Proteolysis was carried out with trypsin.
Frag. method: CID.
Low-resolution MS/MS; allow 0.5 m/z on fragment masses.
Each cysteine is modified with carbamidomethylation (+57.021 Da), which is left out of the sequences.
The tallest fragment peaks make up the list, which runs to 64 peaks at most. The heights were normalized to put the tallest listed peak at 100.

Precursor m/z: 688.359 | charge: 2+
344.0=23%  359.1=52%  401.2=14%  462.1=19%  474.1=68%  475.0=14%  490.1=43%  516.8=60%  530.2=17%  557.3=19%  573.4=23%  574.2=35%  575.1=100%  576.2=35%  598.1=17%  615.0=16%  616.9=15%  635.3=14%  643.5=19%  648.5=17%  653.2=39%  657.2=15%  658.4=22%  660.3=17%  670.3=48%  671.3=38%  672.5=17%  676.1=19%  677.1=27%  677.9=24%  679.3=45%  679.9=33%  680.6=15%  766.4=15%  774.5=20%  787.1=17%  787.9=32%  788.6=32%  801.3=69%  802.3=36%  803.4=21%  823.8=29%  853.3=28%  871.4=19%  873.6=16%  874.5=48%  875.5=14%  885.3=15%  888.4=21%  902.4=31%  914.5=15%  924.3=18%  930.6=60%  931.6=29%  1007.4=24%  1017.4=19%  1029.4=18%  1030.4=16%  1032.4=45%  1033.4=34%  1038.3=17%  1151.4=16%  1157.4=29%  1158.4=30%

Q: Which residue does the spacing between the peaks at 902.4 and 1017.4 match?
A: Taking the difference yields 115.0, in agreement with aspartate (D), residue mass 115.0.

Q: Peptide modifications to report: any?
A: No reportable modification.

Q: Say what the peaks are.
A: 359.1 -> y3, 401.2 -> y7²⁺, 462.1 -> b5, 474.1 -> y4, 475.0 -> y4 13C, 575.1 -> y5 or b6, 670.3 -> b7-H2O, 679.3 -> parent-H2O²⁺, 801.3 -> y7, 802.3 -> y7 13C, 902.4 -> b9, 914.5 -> y8, 1017.4 -> b10, 1029.4 -> y9, 1157.4 -> y11

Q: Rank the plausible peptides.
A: AFGADLILTDPDK, 0.99

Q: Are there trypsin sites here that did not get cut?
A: Count: 0.

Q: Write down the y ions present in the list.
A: y3, y4, y7, y8, y9 and y11.